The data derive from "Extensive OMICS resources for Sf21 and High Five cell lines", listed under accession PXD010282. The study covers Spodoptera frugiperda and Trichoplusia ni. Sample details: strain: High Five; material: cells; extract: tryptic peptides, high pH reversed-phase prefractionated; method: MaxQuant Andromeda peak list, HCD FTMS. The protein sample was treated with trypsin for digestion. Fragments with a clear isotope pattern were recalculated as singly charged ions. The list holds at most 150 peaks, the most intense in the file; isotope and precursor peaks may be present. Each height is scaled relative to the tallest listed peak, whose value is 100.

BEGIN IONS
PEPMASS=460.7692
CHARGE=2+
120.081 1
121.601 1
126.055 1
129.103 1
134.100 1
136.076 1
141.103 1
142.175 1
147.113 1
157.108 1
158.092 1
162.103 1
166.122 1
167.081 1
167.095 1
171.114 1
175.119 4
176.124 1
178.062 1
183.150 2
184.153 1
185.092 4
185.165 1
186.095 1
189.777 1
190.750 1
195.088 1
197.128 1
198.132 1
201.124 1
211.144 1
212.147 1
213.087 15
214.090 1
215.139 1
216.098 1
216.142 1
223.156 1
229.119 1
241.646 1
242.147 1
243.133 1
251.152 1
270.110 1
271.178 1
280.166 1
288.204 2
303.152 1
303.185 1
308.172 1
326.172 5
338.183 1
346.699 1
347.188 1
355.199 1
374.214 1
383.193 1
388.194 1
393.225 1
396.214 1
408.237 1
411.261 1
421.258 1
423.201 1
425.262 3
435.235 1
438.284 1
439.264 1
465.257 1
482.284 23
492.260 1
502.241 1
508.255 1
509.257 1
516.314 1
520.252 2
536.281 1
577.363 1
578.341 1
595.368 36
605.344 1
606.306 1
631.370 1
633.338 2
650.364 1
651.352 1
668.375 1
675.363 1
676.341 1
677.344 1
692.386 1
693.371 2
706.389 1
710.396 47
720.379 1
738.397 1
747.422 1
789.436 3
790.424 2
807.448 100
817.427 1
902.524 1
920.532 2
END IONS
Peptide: IPDIGHIR
Probability: 0.99
Molecular formula: C41H69N13O11; Calculated mass: 919.5240 Da; Share of listed intensity explained: 96%; Bond coverage: 7 of 7; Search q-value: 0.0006; Measured neutral mass: 919.524 Da
Marked peaks: y1-H2O (157.108) | y1-NH3 (158.092) | internal-GH-CO (167.095) | internal-IG (171.114) | y1 (175.119) | y1 13C (176.124) | a2 (183.150) | a2 13C (184.153) | internal-PD-CO (185.092) | internal-PD-CO 13C (186.095) | internal-GH (195.088) | internal-DI-CO (201.124) | b2 (211.144) | b2 13C (212.147) | internal-PD (213.087) | internal-PD 13C (214.090) | internal-HI-CO (223.156) | internal-DI (229.119) | y4^2 (241.646) | y4^2 13C (242.147) | internal-HI (251.152) | y2-NH3 (271.178) | y2 (288.204) | internal-IGH (308.172) | b3 (326.172) | y6-H2O^2 (346.699) | y6-NH3^2 (347.188) | internal-PDIG (383.193) | y3-NH3 (408.237) | internal-IGHI (421.258) | internal-DIGH (423.201) | y3 (425.262) | y4-NH3 (465.257) | y4 (482.284) | internal-PDIGH (520.252) | y5-NH3 (578.341) | y5 (595.368) | a6 (605.344) | b6 (633.338) | y6-H2O (692.386) | y6-NH3 (693.371) | y6 (710.396) | y7-H2O (789.436) | y7-NH3 (790.424) | y7 (807.448) | p (920.532)